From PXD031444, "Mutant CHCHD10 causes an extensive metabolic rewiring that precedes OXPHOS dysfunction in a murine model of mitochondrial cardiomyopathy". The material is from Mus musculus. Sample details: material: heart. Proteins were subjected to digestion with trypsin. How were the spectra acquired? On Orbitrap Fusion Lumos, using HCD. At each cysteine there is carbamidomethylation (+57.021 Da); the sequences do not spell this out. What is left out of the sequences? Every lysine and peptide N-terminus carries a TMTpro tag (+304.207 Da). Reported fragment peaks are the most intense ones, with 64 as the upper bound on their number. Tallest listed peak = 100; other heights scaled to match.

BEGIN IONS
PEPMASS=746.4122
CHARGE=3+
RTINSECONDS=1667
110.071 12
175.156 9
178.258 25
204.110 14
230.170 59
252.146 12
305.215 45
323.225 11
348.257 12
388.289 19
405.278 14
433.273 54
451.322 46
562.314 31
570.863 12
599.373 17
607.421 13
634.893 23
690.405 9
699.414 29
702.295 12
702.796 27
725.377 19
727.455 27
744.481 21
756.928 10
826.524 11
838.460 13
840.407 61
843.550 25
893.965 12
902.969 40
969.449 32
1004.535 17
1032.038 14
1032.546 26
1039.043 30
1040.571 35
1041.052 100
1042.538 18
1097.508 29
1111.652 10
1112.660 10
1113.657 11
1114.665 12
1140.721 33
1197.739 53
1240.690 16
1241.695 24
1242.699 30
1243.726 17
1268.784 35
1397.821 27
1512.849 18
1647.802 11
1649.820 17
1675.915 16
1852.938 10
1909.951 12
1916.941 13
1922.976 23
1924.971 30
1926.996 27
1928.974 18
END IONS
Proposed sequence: QEYDEAGPSIVHRK
Assignment confidence: 0.99
Mods: only the fixed ones
Elemental formula: C86[13C]14H159N23[15N]4O30
Monoisotopic mass: 2236.2097 Da
Cleavages seen: 11 of 13
Neutral mass: 2236.215 Da
Labelled peaks: 451.322 (y1+) | 607.421 (y2+) | 744.481 (y3+) | 843.550 (y4+) | 1140.721 (y7+) | 570.863 (y7++) | 1197.739 (y8+) | 599.373 (y8++) | 1268.784 (y9+) | 634.893 (y9++) | 1397.821 (y10+) | 699.414 (y10++) | 1512.849 (y11+) | 756.928 (y11++) | 1675.915 (y12+) | 838.460 (y12++) | 433.273 (b1+) | 562.314 (b2+) | 725.377 (b3+) | 840.407 (b4+) | 969.449 (b5+) | 1097.508 (b7+) | 893.965 (b13++) | 727.455 (y3-NH3+) | 826.524 (y4-NH3+) | 690.405 (y10-H2O++) | 405.278 (a1+) | 110.071 (imm(H)) | 305.215 (whole tag)